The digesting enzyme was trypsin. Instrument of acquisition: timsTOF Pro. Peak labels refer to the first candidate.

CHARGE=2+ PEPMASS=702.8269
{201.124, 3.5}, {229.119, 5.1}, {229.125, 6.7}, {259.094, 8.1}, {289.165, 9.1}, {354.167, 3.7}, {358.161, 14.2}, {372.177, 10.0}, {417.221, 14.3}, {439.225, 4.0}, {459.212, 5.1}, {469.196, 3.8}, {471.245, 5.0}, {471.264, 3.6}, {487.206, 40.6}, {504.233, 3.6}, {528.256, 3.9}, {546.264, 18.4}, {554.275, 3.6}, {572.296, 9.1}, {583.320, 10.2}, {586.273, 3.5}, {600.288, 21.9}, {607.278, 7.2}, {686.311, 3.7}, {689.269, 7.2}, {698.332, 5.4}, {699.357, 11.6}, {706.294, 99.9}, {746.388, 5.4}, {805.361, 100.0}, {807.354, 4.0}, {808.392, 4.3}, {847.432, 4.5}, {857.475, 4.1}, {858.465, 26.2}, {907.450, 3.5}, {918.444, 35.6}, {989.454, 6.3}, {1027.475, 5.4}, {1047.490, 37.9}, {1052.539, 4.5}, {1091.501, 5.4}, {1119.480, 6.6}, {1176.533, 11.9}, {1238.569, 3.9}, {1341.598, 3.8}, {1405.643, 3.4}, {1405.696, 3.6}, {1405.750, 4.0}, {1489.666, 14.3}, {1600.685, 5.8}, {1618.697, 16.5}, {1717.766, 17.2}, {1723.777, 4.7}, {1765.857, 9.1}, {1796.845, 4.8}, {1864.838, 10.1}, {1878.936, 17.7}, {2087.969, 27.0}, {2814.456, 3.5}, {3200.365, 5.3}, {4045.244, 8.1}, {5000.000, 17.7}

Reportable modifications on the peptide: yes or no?
Yes. To report: carbamidomethylation on C7.

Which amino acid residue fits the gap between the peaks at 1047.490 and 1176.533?
The gap is 129.043, which matches glutamate (E), residue mass 129.043.

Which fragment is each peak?
289.165 = y3; 417.221 = y4; 546.264 = y5; 706.294 = y6; 805.361 = y7; 918.444 = y8; 1047.490 = y9; 1176.533 = y10; 229.119 = b2; 358.161 = b3; 487.206 = b4; 600.288 = b5; 699.357 = b6; 528.256 = y5-H2O; 689.269 = y6-NH3; 469.196 = b4-H2O; 201.124 = a2; 459.212 = a4; 572.296 = a5; 259.094 = int(EE); 354.167 = int(LEE-H2O); 372.177 = int(LEE); 471.245 = int(EELV)

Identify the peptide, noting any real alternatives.
1. DLEELVC[+57.0215]EQGGR | 0.99